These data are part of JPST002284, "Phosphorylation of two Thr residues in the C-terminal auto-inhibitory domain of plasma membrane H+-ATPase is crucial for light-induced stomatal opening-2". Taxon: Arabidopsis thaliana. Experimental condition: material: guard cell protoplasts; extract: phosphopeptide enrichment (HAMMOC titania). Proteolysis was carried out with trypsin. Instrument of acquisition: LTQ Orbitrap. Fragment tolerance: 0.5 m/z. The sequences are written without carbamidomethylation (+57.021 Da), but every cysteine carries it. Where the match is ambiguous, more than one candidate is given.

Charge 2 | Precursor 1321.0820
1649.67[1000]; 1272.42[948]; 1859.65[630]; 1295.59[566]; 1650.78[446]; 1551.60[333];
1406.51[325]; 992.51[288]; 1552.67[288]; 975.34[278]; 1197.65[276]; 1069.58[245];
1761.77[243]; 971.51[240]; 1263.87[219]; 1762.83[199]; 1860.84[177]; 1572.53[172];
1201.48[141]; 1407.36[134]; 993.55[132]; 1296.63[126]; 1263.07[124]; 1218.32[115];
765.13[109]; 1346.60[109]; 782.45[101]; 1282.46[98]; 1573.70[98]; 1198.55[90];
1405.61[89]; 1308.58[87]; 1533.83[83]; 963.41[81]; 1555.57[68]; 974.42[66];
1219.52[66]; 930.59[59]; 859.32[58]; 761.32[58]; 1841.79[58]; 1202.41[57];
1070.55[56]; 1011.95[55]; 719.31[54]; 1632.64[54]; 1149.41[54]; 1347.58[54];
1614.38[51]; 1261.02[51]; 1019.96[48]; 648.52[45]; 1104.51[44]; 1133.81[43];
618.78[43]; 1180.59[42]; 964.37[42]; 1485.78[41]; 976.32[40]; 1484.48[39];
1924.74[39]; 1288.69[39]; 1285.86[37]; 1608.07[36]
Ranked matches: {"FVEENYPLPEQPEPLSEDDS[Phospho]VK": "70%", "FVEENYPLPEQPEPLS[Phospho]EDDSVK": "30%"}
These differ only in where the modification sits.
Observed mass: 2640.149 Da
Ion assignments (best match):
1649.67[1000] y(14); 1272.42[948] p-H3PO4^2; 1859.65[630] y(16); 1295.59[566] y(11); 1650.78[446] y(14) M+1; 1551.60[333] y(14)-H3PO4;
1406.51[325] ?; 992.51[288] b(8); 1552.67[288] y(13); 975.34[278] b(8)-NH3; 1197.65[276] y(11)-H3PO4; 1069.58[245] y(9);
1761.77[243] y(16)-H3PO4; 971.51[240] y(9)-H3PO4; 1263.87[219] ?; 1762.83[199] y(15); 1860.84[177] y(16) M+1; 1572.53[172] ?;
1201.48[141] b(10)-NH3; 1407.36[134] ?; 993.55[132] b(8) M+1; 1296.63[126] y(11) M+1; 1263.07[124] ?; 1218.32[115] ?;
765.13[109] ?; 1346.60[109] b(11); 782.45[101] b(6); 1282.46[98] ?; 1573.70[98] ?; 1198.55[90] y(10);
1405.61[89] y(12)-H2O; 1308.58[87] ?; 1533.83[83] ?; 963.41[81] ?; 1555.57[68] b(13)-NH3; 974.42[66] b(8)-H2O;
1219.52[66] ?; 930.59[59] y(16)^2; 859.32[58] y(7); 761.32[58] y(7)-H3PO4; 1841.79[58] y(16)-H2O; 1202.41[57] b(10)-NH3 M+1;
1070.55[56] y(9) M+1; 1011.95[55] y(17)^2; 719.31[54] ?; 1632.64[54] y(14)-NH3; 1149.41[54] ?; 1347.58[54] b(11) M+1;
1614.38[51] ?; 1261.02[51] ?; 1019.96[48] y(18)-H3PO4^2; 648.52[45] y(11)^2; 1104.51[44] ?; 1133.81[43] y(19)^2;
618.78[43] ?; 1180.59[42] y(10)-H2O; 964.37[42] ?; 1485.78[41] ?; 976.32[40] b(8)-NH3 M+1; 1484.48[39] ?;
1924.74[39] ?; 1288.69[39] ?; 1285.86[37] ?; 1608.07[36] ?